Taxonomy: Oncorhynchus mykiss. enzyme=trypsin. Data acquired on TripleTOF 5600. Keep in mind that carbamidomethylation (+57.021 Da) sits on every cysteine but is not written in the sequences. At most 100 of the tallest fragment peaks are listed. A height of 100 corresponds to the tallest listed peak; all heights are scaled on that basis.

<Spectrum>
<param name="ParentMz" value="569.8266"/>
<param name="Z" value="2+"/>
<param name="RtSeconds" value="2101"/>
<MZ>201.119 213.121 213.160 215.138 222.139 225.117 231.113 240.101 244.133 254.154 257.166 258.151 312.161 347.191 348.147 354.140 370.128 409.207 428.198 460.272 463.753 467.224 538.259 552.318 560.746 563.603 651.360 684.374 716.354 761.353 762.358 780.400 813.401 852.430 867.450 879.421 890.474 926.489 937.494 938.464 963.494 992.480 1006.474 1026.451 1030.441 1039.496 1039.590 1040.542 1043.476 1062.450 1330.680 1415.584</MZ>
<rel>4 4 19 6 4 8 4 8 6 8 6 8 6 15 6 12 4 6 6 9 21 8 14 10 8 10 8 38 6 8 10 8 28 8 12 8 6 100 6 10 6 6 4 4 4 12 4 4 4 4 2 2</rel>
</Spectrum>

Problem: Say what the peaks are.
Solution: y3+ 347.19; y4+ 460.27; y6+ 684.37; y7+ 813.40; y8+ 926.49; y8++ 463.75; y9+ 1039.59; b2+ 213.16; internal-ESH 354.14; internal-LESH 467.22

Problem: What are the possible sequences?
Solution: VLLESHLAEK (confident, 99%)

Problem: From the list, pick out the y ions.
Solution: y3, y4, y6, y7, y8 and y9.